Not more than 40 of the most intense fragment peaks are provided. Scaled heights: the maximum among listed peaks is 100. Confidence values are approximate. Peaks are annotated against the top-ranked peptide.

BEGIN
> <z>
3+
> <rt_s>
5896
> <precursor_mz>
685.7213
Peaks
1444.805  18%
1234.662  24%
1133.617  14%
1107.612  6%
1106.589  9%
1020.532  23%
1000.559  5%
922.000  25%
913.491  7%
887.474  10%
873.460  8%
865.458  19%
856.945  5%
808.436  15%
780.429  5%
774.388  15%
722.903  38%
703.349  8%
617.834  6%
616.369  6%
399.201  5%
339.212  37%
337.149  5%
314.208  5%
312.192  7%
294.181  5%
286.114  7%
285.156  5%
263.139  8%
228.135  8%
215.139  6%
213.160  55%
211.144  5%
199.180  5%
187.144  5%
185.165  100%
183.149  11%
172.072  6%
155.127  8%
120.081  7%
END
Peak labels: y(1) +K(+8.01) = 155.127; y(6) = 703.349; y(7) +A = 774.388; y(8) +L = 887.474; y(9) +L = 1000.559; y(17)²⁺ = 922.000; b(2) +LV = 213.160; b(3) +T = 314.208; y(17)-NH3²⁺ = 913.491; a(2) = 185.165; internal TL-CO = 187.144; internal TL = 215.139; Imm-F = 120.081
Hits:
1. LVTLISQQATLLASNEAFK(+8.01): 0.85
2. other: 0.15
Elemental formula: C86[13C]6H155N21[15N]2O29 | Monoisotopic mass: 2054.1503 Da | Organism: Homo sapiens | Residues the ladder does not order: L1-V2, L4-T10, S14-F18

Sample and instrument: Sample: Homo sapiens. Sample details: strain: SNU-1; material: cells; health: stomach cancer; fraction: fraction 7. The proteins had been digested by trypsin. How were the spectra acquired? On Q Exactive, using HCD.